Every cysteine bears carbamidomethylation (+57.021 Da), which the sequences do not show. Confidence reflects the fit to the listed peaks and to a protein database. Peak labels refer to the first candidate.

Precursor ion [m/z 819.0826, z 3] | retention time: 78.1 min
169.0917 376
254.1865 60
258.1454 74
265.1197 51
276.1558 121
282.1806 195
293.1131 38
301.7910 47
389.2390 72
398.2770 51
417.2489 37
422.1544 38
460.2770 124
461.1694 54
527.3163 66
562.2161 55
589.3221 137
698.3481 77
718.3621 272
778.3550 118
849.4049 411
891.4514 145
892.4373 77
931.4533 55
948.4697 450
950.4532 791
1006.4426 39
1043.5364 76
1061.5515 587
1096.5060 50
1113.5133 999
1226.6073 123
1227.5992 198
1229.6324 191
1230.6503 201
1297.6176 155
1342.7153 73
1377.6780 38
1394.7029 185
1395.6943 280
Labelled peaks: 258.1454 -> y2-H2O, 265.1197 -> internal YT, 276.1558 -> y2, 282.1806 -> b3-NH3, 293.1131 -> internal EY, 389.2390 -> y3, 398.2770 -> b4, 422.1544 -> internal EYE, 460.2770 -> y4, 461.1694 -> internal MEEA, 527.3163 -> b5, 589.3221 -> y5, 718.3621 -> y6, 849.4049 -> y7, 931.4533 -> b8-NH3, 948.4697 -> b8, 950.4532 -> y8, 1043.5364 -> b9-H2O, 1061.5515 -> b9, 1113.5133 -> y9, 1226.6073 -> y10, 1229.6324 -> b11, 1297.6176 -> y11, 1342.7153 -> b12, 1377.6780 -> y12-NH3, 1394.7029 -> y12, 1395.6943 -> y12 13C
Candidates, best first: {"AVKVEYEELPAIYTMEEAIEK": "firm"}
Modifications: none
Molecular formula: C111H175N23O37S
Monoisotopic mass: 2454.2240 Da
Explained intensity: 79%
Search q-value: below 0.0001
Protein: xanthine dehydrogenase (SMACR_04084, A0A8S8ZLZ7)
Residues: 710-730
Observed mass: 2454.226 Da
Stretches of unproven order: A1-V4, Y6-E8, E20-K21

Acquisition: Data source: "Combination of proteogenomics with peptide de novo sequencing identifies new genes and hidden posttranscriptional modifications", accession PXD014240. The sample was taken from Sordaria macrospora. Conditions of this sample: strain: R19027 (wild type); genotype: wild type; genome: PRJNA391581; material: mycelium; time: 7 days; medium: BMM liquid medium; method: trypsin digestion, pH 8. The proteins were cleaved with trypsin.